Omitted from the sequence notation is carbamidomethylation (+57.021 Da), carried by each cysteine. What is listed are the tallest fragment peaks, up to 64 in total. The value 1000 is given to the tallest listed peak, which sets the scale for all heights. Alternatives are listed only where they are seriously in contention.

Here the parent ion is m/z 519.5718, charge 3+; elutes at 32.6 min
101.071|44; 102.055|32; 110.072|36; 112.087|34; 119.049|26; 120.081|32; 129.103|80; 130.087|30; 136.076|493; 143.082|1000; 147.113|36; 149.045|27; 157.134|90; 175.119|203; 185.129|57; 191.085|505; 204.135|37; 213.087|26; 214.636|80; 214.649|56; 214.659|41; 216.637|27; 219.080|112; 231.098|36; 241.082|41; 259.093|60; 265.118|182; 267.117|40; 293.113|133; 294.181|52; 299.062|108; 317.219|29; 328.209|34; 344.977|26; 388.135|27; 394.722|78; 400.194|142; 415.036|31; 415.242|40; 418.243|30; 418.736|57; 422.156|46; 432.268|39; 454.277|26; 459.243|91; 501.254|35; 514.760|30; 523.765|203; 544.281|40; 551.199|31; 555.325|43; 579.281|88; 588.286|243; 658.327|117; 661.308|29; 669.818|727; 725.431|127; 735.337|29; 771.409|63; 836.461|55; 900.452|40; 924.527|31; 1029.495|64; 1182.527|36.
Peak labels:
102.055,imm(E)
112.087,imm(R-NH3)
136.076,imm(Y)
175.119,y1
191.085,a2
213.087,int. ET-H2O
216.637,y3(2+)
219.080,b2
231.098,int. ET
241.082,int. EE-H2O
259.093,int. EE
265.118,int. YE-CO
293.113,int. YE
388.135,int. EEE
394.722,y6(2+)
415.242,y3-NH3
422.156,int. YEE
432.268,y3
459.243,y7(2+)
514.760,y8-H2O(2+)
523.765,y8(2+)
544.281,y4-NH3
551.199,int. YEEE
579.281,y9-H2O(2+)
588.286,y9(2+)
658.327,y5-NH3
661.308,y10-NH3(2+)
669.818,y10(2+)
735.337,y11(2+)
771.409,y6-NH3
900.452,y7-NH3
1029.495,y8-NH3
Ranking:
* SMYEEEINETRR: very high
Chemical formula: C63H101N19O25S
Monoisotopic mass: 1555.6937 Da
Bonds covered: 8 of 11
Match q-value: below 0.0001
Neutral mass: 1555.694 Da

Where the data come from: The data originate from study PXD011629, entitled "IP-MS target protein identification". The sample: material: SDS-PAGE gel band of immunoprecipitate; treatment: immunoprecipitation with monoclonal antibody; extract: antibody pull-down, in-gel digest. Protein digestion was performed with trypsin. The spectra were recorded with HCD fragmentation.